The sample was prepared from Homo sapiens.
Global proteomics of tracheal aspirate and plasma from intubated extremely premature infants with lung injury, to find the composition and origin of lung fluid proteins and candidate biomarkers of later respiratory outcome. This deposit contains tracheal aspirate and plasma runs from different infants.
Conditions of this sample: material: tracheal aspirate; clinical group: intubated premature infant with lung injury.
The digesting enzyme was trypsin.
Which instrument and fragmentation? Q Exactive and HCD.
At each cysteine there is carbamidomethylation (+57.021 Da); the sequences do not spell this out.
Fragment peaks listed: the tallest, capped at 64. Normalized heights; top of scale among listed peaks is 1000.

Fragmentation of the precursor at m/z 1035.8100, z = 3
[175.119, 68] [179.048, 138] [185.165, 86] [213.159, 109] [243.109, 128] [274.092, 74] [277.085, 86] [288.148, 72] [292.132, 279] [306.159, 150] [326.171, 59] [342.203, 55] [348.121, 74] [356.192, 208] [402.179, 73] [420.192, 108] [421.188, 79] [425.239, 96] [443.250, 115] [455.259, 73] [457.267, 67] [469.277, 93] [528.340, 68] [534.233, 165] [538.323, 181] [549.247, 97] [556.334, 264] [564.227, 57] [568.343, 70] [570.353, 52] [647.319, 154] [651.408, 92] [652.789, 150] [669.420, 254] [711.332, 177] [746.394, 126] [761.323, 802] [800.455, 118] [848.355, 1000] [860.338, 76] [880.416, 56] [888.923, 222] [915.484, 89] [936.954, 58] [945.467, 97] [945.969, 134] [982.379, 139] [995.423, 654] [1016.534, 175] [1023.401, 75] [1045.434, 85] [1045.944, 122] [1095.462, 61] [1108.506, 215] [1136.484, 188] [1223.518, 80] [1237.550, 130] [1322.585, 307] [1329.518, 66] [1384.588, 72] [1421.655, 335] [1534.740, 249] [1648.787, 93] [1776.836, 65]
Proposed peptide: VIETLLMDTPSSYEAAM[Oxidation]ELFSPDQDMR [99%]
Calculated mass: 3104.4028 Da
Precursor error: +1.7 ppm
Share of listed intensity explained: 53%
Backbone bonds with an ion: 18 of 26
Source protein: Uteroglobin (SCGB1A1, P11684)
Protein positions: 30-56
Neutral mass: 3104.408 Da
Stretches of unproven order: V1-I2, P10-A16, P22-D23
Marked peaks: 175.12 = y1; 185.17 = a2; 213.16 = b2; 277.09 = internal-M[Oxidation]E; 288.15 = y2-H2O; 306.16 = y2; 342.20 = b3; 348.12 = internal-MDT; 421.19 = y3; 425.24 = b4-H2O; 443.25 = b4; 457.27 = internal-IETL; 528.34 = a5; 538.32 = b5-H2O; 549.25 = y4; 556.33 = b5; 564.23 = internal-PSSYE; 651.41 = b6-H2O; 669.42 = b6; 761.32 = y6; 800.46 = b7; 848.36 = y7; 915.48 = b8; 995.42 = y8; 1016.53 = b9; 1108.51 = y9; 1237.55 = y10; 1384.59 = y11